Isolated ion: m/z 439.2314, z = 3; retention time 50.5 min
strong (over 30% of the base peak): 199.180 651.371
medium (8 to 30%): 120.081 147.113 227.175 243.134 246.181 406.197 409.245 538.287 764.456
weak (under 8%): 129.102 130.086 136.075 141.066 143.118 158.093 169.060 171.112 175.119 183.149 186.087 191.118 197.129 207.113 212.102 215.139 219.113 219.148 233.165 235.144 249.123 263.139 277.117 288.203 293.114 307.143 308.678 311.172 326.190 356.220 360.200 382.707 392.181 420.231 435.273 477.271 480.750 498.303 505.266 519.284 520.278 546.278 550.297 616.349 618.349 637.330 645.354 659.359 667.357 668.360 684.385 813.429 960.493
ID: ANAVFEWHITK (prob. 0.90)
Modifications: none | Formula: C62H90N16O16 | Calculated mass: 1314.6721 Da | Precursor mass error: +0.2 ppm | Bonds covered: 6 of 10 | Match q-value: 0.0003 | Protein: Peroxisomal multifunctional enzyme type 2 (Hsd17b4, P51660) | Residues: 645-655 | Measured neutral mass: 1314.672 Da | Residues the ladder does not order: A1-N2, A3-V4, H8-T10
Peak annotations:
m/z 147.113: y1
m/z 498.303: y4
m/z 684.385: y5
m/z 813.429: y6
m/z 960.493: y7
m/z 480.750: y7^2
m/z 186.087: b2
m/z 129.102: y1-18
m/z 130.086: y1-17
m/z 667.357: y5-17
m/z 169.060: b2-17
m/z 158.093: a2
m/z 120.081: Imm-F

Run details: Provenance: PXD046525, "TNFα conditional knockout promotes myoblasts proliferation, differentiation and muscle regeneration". Origin (species): Mus musculus. The sample: material: primary myoblasts; genotype: floxed control (Tnf flox); time: 2 days differentiation; extract: cytoplasmic protein fraction. The sample was digested using trypsin. The fragmentation method was HCD, and the measurements were made on Orbitrap Exploris 480.